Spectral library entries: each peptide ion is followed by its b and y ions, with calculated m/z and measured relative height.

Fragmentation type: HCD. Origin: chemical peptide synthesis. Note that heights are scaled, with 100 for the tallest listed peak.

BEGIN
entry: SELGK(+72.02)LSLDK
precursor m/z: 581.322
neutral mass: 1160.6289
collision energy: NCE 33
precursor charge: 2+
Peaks
832.477: 100.00 [y7]
217.082: 79.20 [b2]
945.562: 67.72 [y8]
462.256: 37.57 [y4]
575.340: 34.59 [y5]
262.140: 17.82 [y2]
775.456: 16.05 [y6]
473.284: 11.74 [y8^2]
147.113: 11.69 [y1]
375.224: 11.21 [y3]
330.166: 5.44 [b3]
388.232: 3.60 [y6^2]
587.304: 2.25 [b5]
416.742: 1.29 [y7^2]
700.388: 1.01 [b6]
1074.604: 0.75 [y9]
387.187: 0.69 [b4]
787.420: 0.64 [b7]
END

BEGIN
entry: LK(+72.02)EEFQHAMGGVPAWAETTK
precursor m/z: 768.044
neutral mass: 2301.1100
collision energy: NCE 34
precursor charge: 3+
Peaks
903.457: 100.00 [y8]
314.207: 46.31 [b2]
549.288: 31.67 [y5]
735.367: 29.88 [y6]
1247.609: 25.78 [y12]
147.113: 25.68 [y1]
1116.568: 25.34 [y11]
452.232: 20.37 [y8^2]
806.404: 19.34 [y7]
492.743: 16.22 [b7^2]
248.160: 16.08 [y2]
1318.646: 15.83 [y13]
349.208: 15.52 [y3]
443.250: 14.22 [b3]
994.962: 12.13 [y18^2]
1300.599: 11.41 [b11]
528.261: 10.00 [b8^2]
478.251: 9.97 [y4]
1055.516: 9.72 [b8]
1399.667: 9.09 [b12]
1455.705: 9.02 [y14]
728.356: 6.85 [y14^2]
1095.020: 6.57 [y19^2]
1059.547: 6.48 [y10]
984.479: 5.92 [b7]
1186.556: 4.60 [b9]
END

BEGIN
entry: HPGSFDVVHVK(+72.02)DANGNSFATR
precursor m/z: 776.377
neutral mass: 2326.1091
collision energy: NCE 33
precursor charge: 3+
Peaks
235.119: 100.00 [b2]
752.369: 82.47 [y7]
839.405: 45.97 [b8]
488.735: 22.57 [b9^2]
731.360: 18.42 [b13^2]
175.119: 12.94 [y1]
740.336: 10.59 [b7]
976.464: 8.01 [b9]
420.206: 7.12 [b8^2]
347.204: 5.18 [y3]
581.304: 5.15 [y5]
494.272: 5.09 [y4]
641.268: 4.86 [b6]
695.841: 4.54 [b12^2]
695.347: 4.50 [y6]
276.167: 3.62 [y2]
794.397: 3.41 [y14^2]
1075.532: 3.22 [b10]
538.270: 3.12 [b10^2]
638.328: 3.05 [b11^2]
526.241: 0.80 [b5]
END

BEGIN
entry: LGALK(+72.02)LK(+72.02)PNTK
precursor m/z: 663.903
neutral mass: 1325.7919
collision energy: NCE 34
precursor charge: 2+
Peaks
459.256: 100.00 [y4]
772.456: 46.85 [y6]
242.150: 44.68 [b3]
659.372: 36.96 [y5]
171.113: 34.89 [b2]
972.572: 34.52 [y7]
147.113: 21.34 [y1]
486.790: 10.85 [y7^2]
555.350: 9.61 [b5]
248.160: 8.66 [y2]
1213.715: 8.37 [y10]
1085.656: 8.25 [y8]
362.203: 7.28 [y3]
355.234: 6.62 [b4]
543.332: 4.38 [y8^2]
668.434: 3.32 [b6]
868.550: 2.11 [b7]
1156.694: 1.83 [y9]
END

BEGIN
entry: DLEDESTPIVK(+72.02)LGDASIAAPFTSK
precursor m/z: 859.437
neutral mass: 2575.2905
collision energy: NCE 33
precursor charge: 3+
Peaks
579.314: 100.00 [y5]
721.388: 60.64 [y7]
1164.589: 51.51 [y12]
650.351: 45.21 [y6]
229.118: 33.06 [b2]
921.504: 26.07 [y9]
335.193: 20.59 [y3]
1277.674: 17.03 [y13]
358.161: 13.78 [b3]
147.113: 12.67 [y1]
834.472: 12.48 [y8]
602.230: 12.44 [b5]
992.541: 11.55 [y10]
473.188: 10.32 [b4]
1099.515: 9.88 [b10]
1107.568: 9.18 [y11]
1477.790: 7.42 [y14]
482.261: 6.97 [y4]
234.145: 6.70 [y2]
1299.631: 6.52 [b11]
790.310: 6.16 [b7]
1576.858: 4.12 [y15]
END

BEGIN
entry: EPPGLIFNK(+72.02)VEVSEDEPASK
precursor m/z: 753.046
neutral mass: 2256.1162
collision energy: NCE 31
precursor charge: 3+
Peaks
402.235: 100.00 [y4]
1090.490: 70.46 [y10]
862.379: 62.50 [y8]
961.447: 46.09 [y9]
1068.572: 29.00 [b9]
775.347: 27.44 [y7]
227.103: 27.17 [b2]
882.439: 26.51 [y15^2]
607.345: 26.34 [b6]
531.277: 26.00 [y5]
147.113: 25.00 [y1]
646.304: 22.39 [y6]
234.145: 16.35 [y2]
1167.641: 15.97 [b10]
388.177: 11.11 [y7^2]
481.227: 11.09 [y9^2]
494.261: 9.56 [b5]
305.182: 9.41 [y3]
868.456: 8.33 [b8]
695.341: 6.94 [y12^2]
1189.558: 6.76 [y11]
1296.683: 5.58 [b11]
534.790: 4.74 [b9^2]
431.693: 3.87 [y8^2]
324.155: 2.00 [b3]
648.845: 1.42 [b11^2]
752.362: 1.39 [y13^2]
1611.826: 1.12 [b14]
1650.786: 1.02 [y14]
1395.752: 0.98 [b12]
END

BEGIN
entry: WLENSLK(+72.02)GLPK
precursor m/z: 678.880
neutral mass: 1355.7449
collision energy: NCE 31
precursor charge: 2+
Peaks
244.166: 100.00 [y2]
1057.589: 76.66 [y9]
300.171: 43.63 [b2]
928.546: 36.43 [y8]
414.271: 30.81 [y4]
1170.673: 25.59 [y10]
147.113: 24.17 [y1]
614.387: 19.75 [y5]
814.503: 18.68 [y7]
727.471: 14.76 [y6]
429.213: 13.96 [b3]
357.250: 10.00 [y3]
529.298: 2.51 [y9^2]
943.488: 1.79 [b7]
630.288: 1.76 [b5]
1000.510: 1.20 [b8]
557.301: 1.07 [b9^2]
1210.647: 1.01 [b10]
543.256: 1.00 [b4]
1113.594: 0.67 [b9]
END

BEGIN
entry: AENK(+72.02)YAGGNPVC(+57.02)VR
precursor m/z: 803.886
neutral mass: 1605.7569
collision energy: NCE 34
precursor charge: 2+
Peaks
175.119: 100.00 [y1]
515.246: 80.62 [b4]
858.425: 41.50 [y8]
201.087: 36.06 [b2]
801.404: 34.64 [y7]
315.130: 31.49 [b3]
274.187: 14.23 [y2]
END